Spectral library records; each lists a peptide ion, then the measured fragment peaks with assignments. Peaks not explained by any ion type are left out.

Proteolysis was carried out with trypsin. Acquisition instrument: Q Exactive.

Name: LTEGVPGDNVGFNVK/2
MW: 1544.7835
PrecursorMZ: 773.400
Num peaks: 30
120.0811 16 imm(F)
129.1024 41 y1-H2O
147.1128 8 y1
169.0613 6 internal EG-H2O
187.0716 24 internal EG
187.1440 22 a2
197.1286 31 b2-H2O
213.0872 8 internal TE-H2O
215.1392 37 b2
231.0974 22 internal TE
270.1082 21 internal PGD
286.1392 15 internal EGV
288.1187 45 internal TEG
319.1402 9 internal GFN
326.1708 12 b3-H2O
369.1782 11 internal VPGD
383.1935 19 b4-H2O
384.1498 16 internal PGDN
387.1873 16 internal TEGV
401.2052 20 b4
418.2067 8 internal NVGF
482.2599 14 b5-H2O
507.2923 12 y4
523.7678 15 y10^2+
564.3149 38 y5
663.3846 8 y6
777.4248 15 y7
949.4720 11 y9
1029.5031 13 y10-NH3
1046.5271 100 y10
Chance of being right: 99%

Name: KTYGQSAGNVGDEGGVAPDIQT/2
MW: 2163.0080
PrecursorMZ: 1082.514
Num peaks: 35
120.0657 9 y1
136.0755 9 imm(Y)
214.1183 7 internal GGV
230.1136 92 y2-H2O
231.0967 56 y2-NH3
248.1238 52 y2
284.1232 55 internal APD
325.1868 7 internal GVAP
326.1713 99 internal PDI
343.1981 41 y3-H2O
344.1861 7 y3-NH3
349.1505 7 internal YGQ
357.1777 9 internal DIQ
361.2077 13 y3
397.2081 27 internal APDI
454.2293 99 internal PDIQ
555.2811 18 y5-H2O
556.2656 16 y5-NH3
561.2665 8 b5-NH3
573.2880 100 y5
578.2954 13 b5
626.3104 6 y6-H2O
644.3246 31 y6
718.3484 7 b7-H2O
736.3632 17 b7
793.3761 7 b8
907.4299 16 b9
989.4724 7 b10-NH3
1006.4906 25 b10
1178.5438 14 b12
1307.5840 7 b13
1421.6434 6 b15
1503.6786 6 b16-NH3
1520.7035 14 b16
1591.7255 20 b17
Chance of being right: 99%

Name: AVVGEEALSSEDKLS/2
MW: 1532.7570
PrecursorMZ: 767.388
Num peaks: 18
143.1180 95 a2
171.1129 100 b2
201.1232 29 y2-H2O
270.1806 12 b3
286.1399 20 internal VGE
316.1136 20 internal GEE
330.1297 11 internal EEA
347.2281 14 y3
415.1830 11 internal VGEE
419.1407 19 internal SSED
462.2581 11 y4
573.2869 15 y5-H2O
660.3226 32 y6-H2O
678.3296 12 y6
765.3625 24 y7
878.4481 11 y8
949.4893 10 y9
1264.5890 14 y12
Chance of being right: 99%

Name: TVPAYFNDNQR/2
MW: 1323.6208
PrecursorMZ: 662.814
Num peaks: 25
120.0810 38 imm(F)
136.0757 61 imm(Y)
141.1022 75 internal PA-CO
158.0918 6 y1-NH3
169.0971 99 internal PA
169.1318 8 internal VP-CO
173.1284 100 a2
175.1190 29 y1
183.1118 6 b2-H2O
197.1279 9 internal VP
201.1230 23 b2
332.1605 29 internal PAY
400.1935 6 y3-NH3
417.2207 56 y3
532.2463 13 y4
562.7607 8 y9^2+
629.2607 9 y5-NH3
646.2878 42 y5
776.3373 7 y6-NH3
793.3583 72 y6
938.4170 6 y7-H2O
939.4009 8 y7-NH3
956.4206 86 y7
1027.4592 58 y8
1124.5103 42 y9
Chance of being right: 99%

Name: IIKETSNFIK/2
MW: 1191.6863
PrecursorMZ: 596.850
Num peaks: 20
120.0809 14 imm(F)
129.1024 100 y1-H2O
130.0865 12 y1-NH3
147.1127 15 y1
199.1804 32 a2
227.1752 4 b2
242.1861 5 y2-H2O
260.1966 5 y2
349.1522 3 internal SNF
407.2655 3 y3
450.1953 5 internal TSNF
475.2540 3 y8-NH3^2+
483.7667 8 y8^2+
521.3093 3 y4
608.3397 5 y5
709.3887 12 y6
820.4213 10 y7-H2O
838.4305 20 y7
949.5003 4 y8-NH3
966.5263 16 y8
Chance of being right: 99%

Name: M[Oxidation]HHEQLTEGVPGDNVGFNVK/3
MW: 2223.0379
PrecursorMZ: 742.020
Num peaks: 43
120.0809 14 imm(F)
129.1024 69 y1-H2O
130.0864 14 y1-NH3
147.1128 20 y1
155.0815 14 internal PG
187.0717 17 internal EG
187.1438 18 internal LT-CO
197.1286 12 internal VP
215.1388 15 internal LT
221.1030 12 b2-CH4SO
231.0976 15 internal TE
246.1816 13 y2
270.1082 37 internal PGD
285.1010 18 b2
288.1190 46 internal TEG
319.1393 17 internal GFN
340.1325 28 b5^2+
360.2241 18 y3
384.1497 30 internal PGDN
396.6764 22 b6^2+
422.1595 18 b3
438.1956 45 b7-H2O^2+
447.1989 16 b7^2+
483.2197 26 internal PGDNV
502.7144 13 b8-H2O^2+
507.2944 12 y4
523.2117 16 a4
523.7668 52 y10^2+
531.2272 17 b9-H2O^2+
540.2335 32 b9^2+
551.2006 18 b4
564.3141 64 y5
663.3831 16 y6
679.2608 45 b5
728.3492 19 b6-CH4SO
777.4316 19 y7
792.3438 41 b6
875.3823 13 b7-H2O
892.4539 12 y8
949.4727 38 y9
1015.4606 16 b9-CH4SO
1046.5262 100 y10
1079.4573 29 b9
Chance of being right: 99%